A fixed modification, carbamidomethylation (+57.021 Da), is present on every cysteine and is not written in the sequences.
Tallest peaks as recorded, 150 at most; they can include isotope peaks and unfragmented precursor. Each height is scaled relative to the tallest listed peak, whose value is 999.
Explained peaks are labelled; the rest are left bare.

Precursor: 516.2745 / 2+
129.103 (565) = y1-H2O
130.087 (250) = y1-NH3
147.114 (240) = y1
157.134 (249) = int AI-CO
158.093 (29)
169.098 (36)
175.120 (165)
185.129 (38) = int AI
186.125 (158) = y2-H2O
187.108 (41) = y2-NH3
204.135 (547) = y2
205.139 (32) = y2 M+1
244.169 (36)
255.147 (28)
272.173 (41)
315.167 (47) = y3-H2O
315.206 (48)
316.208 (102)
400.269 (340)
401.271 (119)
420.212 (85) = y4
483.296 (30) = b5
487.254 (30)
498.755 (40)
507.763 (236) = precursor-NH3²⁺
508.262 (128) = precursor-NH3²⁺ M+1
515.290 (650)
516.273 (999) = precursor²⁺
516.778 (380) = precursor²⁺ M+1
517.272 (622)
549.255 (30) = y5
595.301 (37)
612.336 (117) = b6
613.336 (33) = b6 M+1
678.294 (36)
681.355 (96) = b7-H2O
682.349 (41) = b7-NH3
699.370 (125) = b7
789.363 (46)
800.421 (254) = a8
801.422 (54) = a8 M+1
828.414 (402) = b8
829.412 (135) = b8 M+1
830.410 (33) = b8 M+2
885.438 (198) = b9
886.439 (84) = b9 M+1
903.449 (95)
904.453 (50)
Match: VAIQAESEGK
How sure: 70%
Other candidates: KLEEEQAGK (prob. 5%)
The fragments do not clearly separate these candidates.
Measured neutral mass: 1030.534 Da

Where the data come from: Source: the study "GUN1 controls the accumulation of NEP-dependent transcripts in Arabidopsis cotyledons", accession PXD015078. Taxon: Arabidopsis thaliana. Recorded for this sample: strain: Col-0; genotype: wild type; material: seedlings (cotyledons); treatment: lincomycin; time: 6 days after sowing; extract: soluble protein fraction. Proteolytic enzyme: trypsin. Instrument | Q Exactive.